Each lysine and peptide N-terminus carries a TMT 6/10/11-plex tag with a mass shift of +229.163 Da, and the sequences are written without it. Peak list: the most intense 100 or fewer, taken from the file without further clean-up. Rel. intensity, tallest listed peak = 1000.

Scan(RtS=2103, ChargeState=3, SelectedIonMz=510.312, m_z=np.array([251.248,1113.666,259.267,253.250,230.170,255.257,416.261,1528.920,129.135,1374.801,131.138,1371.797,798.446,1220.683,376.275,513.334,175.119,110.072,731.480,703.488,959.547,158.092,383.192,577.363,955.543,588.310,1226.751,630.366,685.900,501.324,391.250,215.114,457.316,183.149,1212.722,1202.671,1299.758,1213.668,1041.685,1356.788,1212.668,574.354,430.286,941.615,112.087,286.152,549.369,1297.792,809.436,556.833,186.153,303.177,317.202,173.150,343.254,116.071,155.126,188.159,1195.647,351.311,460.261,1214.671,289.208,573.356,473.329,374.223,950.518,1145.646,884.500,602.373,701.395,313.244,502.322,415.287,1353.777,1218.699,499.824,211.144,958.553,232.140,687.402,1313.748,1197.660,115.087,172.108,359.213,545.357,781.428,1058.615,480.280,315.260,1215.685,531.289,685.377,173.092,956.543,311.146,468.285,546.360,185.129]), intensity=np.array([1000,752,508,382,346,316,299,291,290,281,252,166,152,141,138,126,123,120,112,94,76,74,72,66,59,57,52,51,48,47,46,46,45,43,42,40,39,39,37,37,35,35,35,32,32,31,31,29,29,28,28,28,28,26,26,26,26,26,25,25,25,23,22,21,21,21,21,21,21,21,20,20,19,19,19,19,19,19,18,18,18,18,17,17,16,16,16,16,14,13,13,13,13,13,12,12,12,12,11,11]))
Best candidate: SGKPIGDIAGR
Estimated probability: 0.99
Next best: none close
Mods: only the fixed ones | Elemental formula: C61[13C]8H119N17[15N]2O19 | Calculated mass: 1527.9139 Da | Matched intensity: 41% | Backbone bonds with an ion: 10 of 10 | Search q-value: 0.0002 | Protein match: Seed biotin-containing protein SBP65 (KIW84_057599, A0A9D4X1H4) | Measured neutral mass: 1527.914 Da | Order not fixed by the main ion series: none
Fragment annotation: 1113.67 b7, 230.17 tag ion, 416.26 y4, 1528.92 precursor, 129.14 reporter ion, 131.14 reporter ion, 798.45 y8, 175.12 y1, 731.48 b3, 703.49 a3, 158.09 y1-17, 383.19 PIGD internal, 588.31 y6, 1226.75 b8, 215.11 y2-17, 1212.72 y10, 941.62 b5, 112.09 R-17 immonium, 286.15 y3-17, 1297.79 b9, 303.18 y3, 317.20 b1, 289.21 a1, 374.22 b2, 701.40 y7, 499.82 b6^2+, 232.14 y2, 781.43 y8-17, 531.29 y5

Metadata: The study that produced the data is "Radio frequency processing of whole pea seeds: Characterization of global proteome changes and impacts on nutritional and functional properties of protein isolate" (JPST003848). Sample: Lathyrus oleraceus subsp. oleraceus. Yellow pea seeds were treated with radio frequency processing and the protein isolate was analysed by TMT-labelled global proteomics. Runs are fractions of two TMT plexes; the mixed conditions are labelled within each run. Recorded for this sample: material: seed protein isolate. Protein cleavage by trypsin. Mass spectrometer: Q Exactive.